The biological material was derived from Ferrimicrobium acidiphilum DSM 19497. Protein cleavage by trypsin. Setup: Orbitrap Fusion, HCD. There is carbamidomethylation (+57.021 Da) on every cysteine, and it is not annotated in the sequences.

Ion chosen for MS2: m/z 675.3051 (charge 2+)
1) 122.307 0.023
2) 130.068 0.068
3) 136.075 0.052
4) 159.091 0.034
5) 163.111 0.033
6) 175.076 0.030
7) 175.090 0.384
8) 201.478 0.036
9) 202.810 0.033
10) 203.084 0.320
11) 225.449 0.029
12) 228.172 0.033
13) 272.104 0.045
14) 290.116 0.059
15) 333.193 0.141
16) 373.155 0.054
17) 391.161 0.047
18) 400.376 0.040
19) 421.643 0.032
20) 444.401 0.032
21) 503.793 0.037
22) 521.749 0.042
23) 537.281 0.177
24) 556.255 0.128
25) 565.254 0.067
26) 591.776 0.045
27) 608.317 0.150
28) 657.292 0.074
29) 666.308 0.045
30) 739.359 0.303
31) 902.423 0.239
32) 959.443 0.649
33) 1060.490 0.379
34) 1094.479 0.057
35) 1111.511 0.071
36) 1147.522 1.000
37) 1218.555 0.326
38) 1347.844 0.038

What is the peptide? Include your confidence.
- MASTGYMAGFWK, 99%

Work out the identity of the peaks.
136.075 = Y immonium, 159.091 = W immonium, 175.090 = a2, 203.084 = b2, 272.104 = b3-H2O, 290.116 = b3, 333.193 = y2, 373.155 = b4-H2O, 391.161 = b4, 521.749 = y9-H2O^2+, 537.281 = y4, 565.254 = y10-H2O^2+, 608.317 = y5, 739.359 = y6, 902.423 = y7, 959.443 = y8, 1060.490 = y9, 1147.522 = y10, 1218.555 = y11

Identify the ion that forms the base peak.
m/z 1147.522 = y10; the last 10 residues (STGYMAGFWK), charge 1+.